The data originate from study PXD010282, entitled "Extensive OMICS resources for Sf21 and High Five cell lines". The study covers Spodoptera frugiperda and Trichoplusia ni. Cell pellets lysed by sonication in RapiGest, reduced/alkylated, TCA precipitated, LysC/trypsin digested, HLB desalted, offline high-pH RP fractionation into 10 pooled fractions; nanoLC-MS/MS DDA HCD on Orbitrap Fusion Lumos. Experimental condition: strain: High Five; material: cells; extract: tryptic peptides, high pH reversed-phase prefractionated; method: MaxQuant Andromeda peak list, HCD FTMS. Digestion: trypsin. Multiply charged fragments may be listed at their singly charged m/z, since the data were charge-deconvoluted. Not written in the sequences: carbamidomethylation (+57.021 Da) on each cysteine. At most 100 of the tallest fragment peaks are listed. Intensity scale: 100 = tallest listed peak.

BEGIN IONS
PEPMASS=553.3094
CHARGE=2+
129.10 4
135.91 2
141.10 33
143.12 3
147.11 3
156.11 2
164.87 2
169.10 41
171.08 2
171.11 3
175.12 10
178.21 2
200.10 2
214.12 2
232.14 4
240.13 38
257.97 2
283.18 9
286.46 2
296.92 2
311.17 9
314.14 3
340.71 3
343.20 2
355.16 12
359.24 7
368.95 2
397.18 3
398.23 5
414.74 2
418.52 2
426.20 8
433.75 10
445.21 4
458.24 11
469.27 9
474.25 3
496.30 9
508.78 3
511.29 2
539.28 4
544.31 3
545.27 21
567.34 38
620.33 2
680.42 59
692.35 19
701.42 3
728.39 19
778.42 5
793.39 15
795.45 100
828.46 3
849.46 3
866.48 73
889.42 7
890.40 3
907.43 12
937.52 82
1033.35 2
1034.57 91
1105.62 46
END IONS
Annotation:
ion	m/z
a2	141.10
b2	169.10
y1	175.12
b3	240.13
a4	283.18
b4	311.17
y6++	340.71
int(PAAN(deam))	355.16
y3	359.24
y7++	398.23
b5	426.20
y8++	433.75
y9++	469.27
y4	496.30
a6	511.29
b6	539.28
p-H2O++	544.31
y5	567.34
y6	680.42
y7-NH3	778.42
y7	795.45
y8-NH3	849.46
y8	866.48
y9	937.52
y10	1034.57
p	1105.62
Suggested sequence: APAAN(deam)LAHALR, 0.99
Modified residues: deamidation on N5 | Chemical formula: C48H80N16O14 | Monoisotopic mass: 1104.6040 Da | Explained intensity: 80% | Bonds covered: 9 of 10 | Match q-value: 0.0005 | Species: Trichoplusia ni | Measured neutral mass: 1104.604 Da | Order not fixed by the main ion series: A9-L10